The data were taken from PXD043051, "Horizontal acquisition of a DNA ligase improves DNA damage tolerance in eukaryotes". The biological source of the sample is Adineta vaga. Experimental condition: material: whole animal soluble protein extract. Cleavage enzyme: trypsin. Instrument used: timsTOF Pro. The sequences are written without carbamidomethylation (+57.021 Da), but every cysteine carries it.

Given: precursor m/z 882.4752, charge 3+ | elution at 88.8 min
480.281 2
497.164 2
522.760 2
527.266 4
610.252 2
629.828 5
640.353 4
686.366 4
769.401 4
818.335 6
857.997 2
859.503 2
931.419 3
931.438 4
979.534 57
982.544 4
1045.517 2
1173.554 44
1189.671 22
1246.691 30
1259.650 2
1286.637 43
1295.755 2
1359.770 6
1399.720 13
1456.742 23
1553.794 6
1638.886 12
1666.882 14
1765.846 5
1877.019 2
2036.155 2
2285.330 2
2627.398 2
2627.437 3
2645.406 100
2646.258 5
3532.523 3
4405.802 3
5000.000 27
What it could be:
1. DEDHIAHIIELLGPIPIEIAHSGR, probability 0.50
2. DEDHIAHIIELIGPIPIEIAHSGR, probability 0.50
Neutral mass: 2644.404 Da
Marked peaks (top candidate): 497.164 -> b_4, 522.760 -> b_9 2+, 527.266 -> y_5, 610.252 -> b_5, 640.353 -> y_6, 769.401 -> y_7, 818.335 -> b_7, 857.997 -> y_16 2+, 931.419 -> b_8, 979.534 -> y_9, 1173.554 -> b_10, 1189.671 -> y_11, 1246.691 -> y_12, 1286.637 -> b_11, 1359.770 -> y_13, 1399.720 -> b_12, 1456.742 -> b_13, 1553.794 -> b_14, 1638.886 -> a_15, 1666.882 -> b_15, 1877.019 -> b_17, 2036.155 -> y_19, 2645.406 -> precursor